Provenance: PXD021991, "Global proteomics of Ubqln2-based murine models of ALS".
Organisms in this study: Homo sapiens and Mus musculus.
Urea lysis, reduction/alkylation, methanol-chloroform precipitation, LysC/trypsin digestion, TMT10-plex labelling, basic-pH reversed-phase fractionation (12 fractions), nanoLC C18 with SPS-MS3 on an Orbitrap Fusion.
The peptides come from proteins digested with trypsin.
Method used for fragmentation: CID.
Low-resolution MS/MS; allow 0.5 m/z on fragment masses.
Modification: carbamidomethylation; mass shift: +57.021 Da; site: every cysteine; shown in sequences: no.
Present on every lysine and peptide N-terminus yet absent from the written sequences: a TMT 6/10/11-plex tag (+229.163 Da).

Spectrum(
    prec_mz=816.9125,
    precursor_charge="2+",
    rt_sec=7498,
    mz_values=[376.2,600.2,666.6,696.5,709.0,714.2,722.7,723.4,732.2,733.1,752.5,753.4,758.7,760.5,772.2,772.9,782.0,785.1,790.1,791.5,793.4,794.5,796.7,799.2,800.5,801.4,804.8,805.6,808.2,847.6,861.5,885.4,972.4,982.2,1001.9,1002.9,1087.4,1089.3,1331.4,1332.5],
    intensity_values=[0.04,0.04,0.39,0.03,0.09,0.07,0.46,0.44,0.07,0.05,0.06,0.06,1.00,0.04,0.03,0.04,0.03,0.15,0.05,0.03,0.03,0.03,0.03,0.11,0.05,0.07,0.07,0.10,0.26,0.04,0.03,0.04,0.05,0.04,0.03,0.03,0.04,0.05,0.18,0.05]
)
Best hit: QELGDSLDDEIAV
Confidence: 0.90
Calculated monoisotopic mass: 1631.8093 Da
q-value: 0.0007
Organism: Mus musculus
Measured neutral mass: 1631.810 Da
Stretches of unproven order: Q1-L3, G4-D5, S6-L7, D9-E10, I11-V13
Peak labels: 1331.4 b10+ | 1332.5 b10+ isotope | 972.4 b7+ | 1087.4 b8+ | 600.2 b3+ | 772.2 b5+